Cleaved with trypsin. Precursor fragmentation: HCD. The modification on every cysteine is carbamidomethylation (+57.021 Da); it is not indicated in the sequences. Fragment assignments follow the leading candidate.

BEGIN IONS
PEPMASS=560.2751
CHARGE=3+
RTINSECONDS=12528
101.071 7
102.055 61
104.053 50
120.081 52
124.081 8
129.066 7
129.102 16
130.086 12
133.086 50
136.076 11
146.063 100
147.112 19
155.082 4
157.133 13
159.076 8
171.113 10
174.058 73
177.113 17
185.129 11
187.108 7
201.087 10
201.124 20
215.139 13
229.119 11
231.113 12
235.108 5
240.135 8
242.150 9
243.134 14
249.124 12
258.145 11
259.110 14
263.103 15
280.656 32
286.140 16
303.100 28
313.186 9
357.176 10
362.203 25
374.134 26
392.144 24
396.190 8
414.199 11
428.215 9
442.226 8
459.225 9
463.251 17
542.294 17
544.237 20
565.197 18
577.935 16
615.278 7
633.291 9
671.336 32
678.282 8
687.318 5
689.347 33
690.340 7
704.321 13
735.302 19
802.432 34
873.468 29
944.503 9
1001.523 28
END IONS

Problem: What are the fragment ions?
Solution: a1 at 146.063 | b1 at 174.058 | imm(E) at 102.055 | imm(F) at 120.081 | imm(M) at 104.053 | y7 at 802.432 | y6 at 689.347 | y5^2 at 280.656 | y6-H2O at 671.336 | y8 at 873.468 | y10 at 1001.523 | b2 at 303.100 | int(EFD-H2O) at 374.134 | y3 at 362.203 | int(EFD) at 392.144 | int(DL-CO) at 201.124 | y1 at 147.112 | b6 at 735.302 | b4 at 565.197 | y4 at 463.251 | y5-H2O at 542.294 | y1-H2O at 129.102 | int(DLG) at 286.140 | int(FD) at 263.103 | int(LE) at 243.134 | int(AL-CO) at 157.133 | int(LE-CO) at 215.139 | y1-NH3 at 130.086 | int(DL) at 229.119 | y2-NH3 at 258.145 | int(AL) at 185.129 | int(PTSQ) at 414.199 | int(LG) at 171.113 | int(DLGA) at 357.176 | y9 at 944.503 | int(LGA) at 242.150 | int(LGAA) at 313.186 | b5 at 678.282 | int(GA) at 129.066 | imm(Q) at 101.071 | int(FD-CO) at 235.108

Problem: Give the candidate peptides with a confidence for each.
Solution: [+42.0106]-MEFDLGAALEPTSQK
Match confidence: 0.99